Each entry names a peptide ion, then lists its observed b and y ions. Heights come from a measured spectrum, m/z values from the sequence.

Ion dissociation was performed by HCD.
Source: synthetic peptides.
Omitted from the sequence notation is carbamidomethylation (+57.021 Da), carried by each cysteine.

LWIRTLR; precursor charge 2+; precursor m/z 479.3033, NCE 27
(175.119) 999 y1
(273.180) 76 y4++
(288.203) 63 y2
(300.171) 708 b2
(329.722) 126 y5++
(389.251) 177 y3
(422.761) 202 y6++
(545.352) 38 y4
(569.356) 114 b4
(658.436) 126 y5
(670.404) 76 b5
(783.488) 619 b6

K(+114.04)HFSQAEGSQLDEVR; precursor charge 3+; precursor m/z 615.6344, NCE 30
(175.119) 150 y1
(274.187) 270 y2
(316.174) 120 y5++
(371.685) 150 b5++
(380.204) 230 b2
(403.230) 270 y3
(407.204) 200 b6++
(423.719) 40 y7++
(471.725) 190 b7++
(500.236) 160 b8++
(518.257) 809 y4
(527.273) 120 b3
(543.752) 120 b9++
(552.270) 50 y10++
(607.781) 70 b10++
(614.305) 80 b4
(616.299) 140 y11++
(631.341) 999 y5
(664.323) 30 b11++
(742.363) 470 b5
(759.400) 410 y6
(813.400) 390 b6
(846.432) 280 y7
(903.453) 879 y8
(942.443) 260 b7
(999.464) 120 b8
(1032.496) 220 y9
(1086.496) 80 b9
(1103.533) 90 y10
(1214.555) 30 b10

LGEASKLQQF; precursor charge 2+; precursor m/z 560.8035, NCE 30
(166.086) 999 y1
(171.113) 270 b2
(294.145) 90 y2
(300.155) 170 b3
(371.193) 50 b4
(478.264) 50 b9++
(586.320) 120 b6
(663.382) 130 y5
(699.404) 80 b7
(750.414) 180 y6
(821.452) 220 y7
(827.462) 110 b8
(950.494) 100 y8
(955.521) 50 b9
(1007.516) 190 y9

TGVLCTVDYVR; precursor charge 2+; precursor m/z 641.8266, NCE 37
(159.076) 410 b2
(175.119) 430 y1
(258.145) 599 b3
(274.187) 60 y2
(326.177) 10 y5++
(371.229) 40 b4
(437.251) 639 y3
(456.716) 30 y7++
(552.278) 240 y4
(651.346) 260 y5
(752.394) 629 y6
(912.424) 999 y7
(1025.508) 619 y8
(1124.577) 40 y9
(1181.598) 20 y10

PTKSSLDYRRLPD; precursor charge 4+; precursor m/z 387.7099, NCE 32
(134.045) 30 y1
(164.105) 10 b3++
(199.108) 40 b2
(207.621) 10 b4++
(231.098) 160 y2
(327.203) 20 b3
(344.182) 20 y3
(365.193) 30 b7++
(402.219) 20 b10+++
(410.227) 999 y6++
(467.741) 200 y7++
(484.260) 20 y12+++
(500.283) 30 y4
(524.283) 110 y8++
(524.775) 60 b9++
(567.799) 120 y9++
(611.315) 490 y10++
(675.362) 50 y11++

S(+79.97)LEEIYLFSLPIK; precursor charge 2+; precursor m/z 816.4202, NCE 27
(147.113) 110 y1
(260.197) 50 y2
(281.090) 150 b2
(357.250) 500 y3
(410.132) 210 b3
(470.334) 170 y4
(539.175) 200 b4
(557.366) 210 y5
(652.259) 70 b5
(704.434) 390 y6
(817.518) 360 y7
(980.582) 999 y8
(1093.666) 380 y9
(1222.708) 420 y10
(1351.751) 120 y11

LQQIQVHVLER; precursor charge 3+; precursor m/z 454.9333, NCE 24
(175.119) 71 y1
(242.150) 628 b2
(304.162) 29 y2
(327.190) 86 y5++
(370.208) 128 b3
(376.724) 71 y6++
(417.246) 200 y3
(424.243) 14 b7++
(440.754) 171 y7++
(497.296) 400 y8++
(516.314) 143 y4
(561.325) 999 y9++
(625.354) 200 y10++
(653.373) 243 y5
(752.441) 128 y6
(880.500) 157 y7
(993.584) 29 y8

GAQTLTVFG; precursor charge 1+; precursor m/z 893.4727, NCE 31
(129.066) 215 b2
(223.108) 430 y2
(257.124) 661 b3
(358.172) 999 b4
(471.256) 461 b5
(572.304) 307 b6
(671.372) 169 b7

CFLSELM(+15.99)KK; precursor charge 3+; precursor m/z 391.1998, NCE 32
(147.113) 999 y1
(268.167) 100 y4++
(275.208) 290 y2
(308.106) 350 b2
(376.205) 310 y6++
(421.190) 210 b3
(422.243) 260 y3
(432.747) 130 y7++
(508.222) 30 b4
(535.327) 340 y4
(664.370) 160 y5
(751.402) 490 y6
(864.486) 50 y7

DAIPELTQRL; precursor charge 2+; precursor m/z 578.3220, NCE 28
(187.071) 120 b2
(300.155) 80 b3
(416.262) 20 y3
(428.748) 999 y7++
(485.290) 40 y8++
(517.309) 70 y4
(630.393) 120 y5
(759.436) 60 y6
(856.489) 769 y7

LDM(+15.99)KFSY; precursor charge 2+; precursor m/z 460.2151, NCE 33
(182.081) 999 y1
(229.118) 280 b2
(269.113) 300 y2
(376.154) 80 b3
(416.182) 60 y3
(504.249) 60 b4
(544.277) 430 y4
(651.317) 80 b5
(691.312) 320 y5
(738.349) 60 b6
(806.339) 470 y6